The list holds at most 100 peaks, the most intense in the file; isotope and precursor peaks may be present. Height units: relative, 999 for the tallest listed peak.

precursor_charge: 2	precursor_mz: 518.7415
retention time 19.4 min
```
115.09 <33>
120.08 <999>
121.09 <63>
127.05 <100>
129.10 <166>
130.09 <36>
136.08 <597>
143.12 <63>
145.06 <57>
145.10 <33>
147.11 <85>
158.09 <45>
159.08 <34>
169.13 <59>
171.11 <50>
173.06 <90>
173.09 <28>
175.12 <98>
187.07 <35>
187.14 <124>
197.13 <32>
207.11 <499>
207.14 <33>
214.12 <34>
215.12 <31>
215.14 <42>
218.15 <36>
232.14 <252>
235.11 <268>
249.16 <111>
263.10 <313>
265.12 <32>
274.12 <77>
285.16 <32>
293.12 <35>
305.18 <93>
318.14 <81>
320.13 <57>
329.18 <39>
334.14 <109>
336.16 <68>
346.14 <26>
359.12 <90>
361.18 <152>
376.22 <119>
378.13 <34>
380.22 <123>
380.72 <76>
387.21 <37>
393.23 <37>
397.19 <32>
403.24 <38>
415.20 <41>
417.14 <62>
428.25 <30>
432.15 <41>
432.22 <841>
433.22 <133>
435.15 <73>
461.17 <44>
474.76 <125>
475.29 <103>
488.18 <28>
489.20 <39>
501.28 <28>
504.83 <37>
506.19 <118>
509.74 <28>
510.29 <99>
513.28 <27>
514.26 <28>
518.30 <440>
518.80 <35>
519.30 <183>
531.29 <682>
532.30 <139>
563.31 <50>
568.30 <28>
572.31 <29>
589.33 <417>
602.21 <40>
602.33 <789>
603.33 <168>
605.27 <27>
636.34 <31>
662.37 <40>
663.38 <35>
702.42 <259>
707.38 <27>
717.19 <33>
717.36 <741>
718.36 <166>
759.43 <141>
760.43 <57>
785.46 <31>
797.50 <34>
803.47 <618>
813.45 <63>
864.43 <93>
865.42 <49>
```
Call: GDFDAVAEGR (prob. 99%)
Modified residues: none
Explained intensity: 51%
Backbone bonds with an ion: 8 of 9
Protein: Chemotaxis protein (C3Y92_16585, A0A4P6HNF8)
Observed mass: 1035.468 Da
Assigned peaks:
mz,ion
175.12,y1+
232.14,y2+
361.18,y3+
432.22,y4+
531.29,y5+
602.33,y6+
717.36,y7+
864.43,y8+
173.06,b2+
320.13,b3+
435.15,b4+
506.19,b5+
605.27,b6+
158.09,y1-NH3+
215.12,y2-NH3+
415.20,y4-NH3+
513.28,y5-H2O+
514.26,y5-NH3+
417.14,b4-H2O+
488.18,b5-H2O+
145.06,a2+
509.74,precursor-H2O++
143.12,int(AV-CO)
159.08,int(DA-CO)
171.11,int(AV)
187.07,int(DA)
263.10,int(DF)
334.14,int(FDA)
378.13,int(DFD)
120.08,imm(F)
121.09,imm(F) iso1
433.22,y4+ iso1
532.30,y5+ iso1
603.33,y6+ iso1
718.36,y7+ iso1
865.42,y8+ iso1
Probably co-isolated: AYTINVASAK/2 at m/z 519.29, with y1+ 147.11, y2+ 218.15, b2+ 235.11, y3+ 305.18, y4+ 376.22, y5+ 475.29, y6+ 589.33, y7+ 702.42, y8+ 803.47

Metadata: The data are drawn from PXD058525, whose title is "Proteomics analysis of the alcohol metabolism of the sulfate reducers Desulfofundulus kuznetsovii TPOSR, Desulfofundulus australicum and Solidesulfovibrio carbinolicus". Conditions of this sample: material: cells; genotype: wild type; treatment: electron donor: methanol; dose: 20 mM; medium: sulfate basal medium with cobalt and vitamin B12; time: mid-exponential phase. Protein cleavage by trypsin. Instrument: Orbitrap Exploris 480; fragmentation: HCD.